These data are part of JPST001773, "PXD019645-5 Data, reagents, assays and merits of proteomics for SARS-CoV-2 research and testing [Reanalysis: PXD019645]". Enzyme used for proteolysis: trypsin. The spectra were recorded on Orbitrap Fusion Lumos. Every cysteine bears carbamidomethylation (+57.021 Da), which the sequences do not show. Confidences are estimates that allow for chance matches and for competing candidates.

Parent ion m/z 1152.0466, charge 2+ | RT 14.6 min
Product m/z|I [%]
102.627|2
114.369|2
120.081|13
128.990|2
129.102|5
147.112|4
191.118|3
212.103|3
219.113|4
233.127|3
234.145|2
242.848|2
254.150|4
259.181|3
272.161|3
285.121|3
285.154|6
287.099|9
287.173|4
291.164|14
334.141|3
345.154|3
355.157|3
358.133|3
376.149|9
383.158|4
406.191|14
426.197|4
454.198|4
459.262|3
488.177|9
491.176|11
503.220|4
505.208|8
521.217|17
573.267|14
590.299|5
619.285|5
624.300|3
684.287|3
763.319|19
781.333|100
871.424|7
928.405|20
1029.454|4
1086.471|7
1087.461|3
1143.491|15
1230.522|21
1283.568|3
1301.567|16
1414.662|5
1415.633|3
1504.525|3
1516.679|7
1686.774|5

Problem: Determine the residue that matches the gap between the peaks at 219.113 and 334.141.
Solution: The gap comes to 115.028. The residue that fits is aspartate (D), residue mass 115.027.

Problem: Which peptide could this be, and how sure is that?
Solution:
1) FADNGIGLTLASGGTFPYDDGSK | 99%

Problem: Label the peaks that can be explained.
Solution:
| m/z | ion |
|---|---|
| 781.333 | y7 |
| 1230.522 | y12 |
| 928.405 | y8 |
| 763.319 | y7-H2O |
| 521.217 | y5 |
| 1301.567 | y13 |
| 1143.491 | y11 |
| 291.164 | y3 |
| 406.191 | y4 |
| 120.081 | immonium F |
| 491.176 | internal PYDD |
| 488.177 | b5-NH3 |
| 376.149 | internal PYD |
| 287.099 | internal DNG |
| 505.208 | b5 |
| 871.424 | b9-H2O |
| 1086.471 | y10 |
| 285.154 | internal NGI |
| 129.102 | y1-H2O |
| 1414.662 | y14 |
| 219.113 | b2 |
| 147.112 | y1 |
| 1029.454 | y9 |
| 254.150 | internal GLT-H2O |
| 358.133 | internal ADNG |
| 1283.568 | y13-H2O |
| 684.287 | y6 |
| 272.161 | internal GLT |
| 334.141 | b3 |
| 191.118 | a2 |
| 234.145 | y2 |

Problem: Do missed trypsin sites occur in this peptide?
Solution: No missed sites.

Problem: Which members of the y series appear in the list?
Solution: y1, y2, y3, y4, y5, y6, y7, y8, y9, y10, y11, y12, y13 and y14.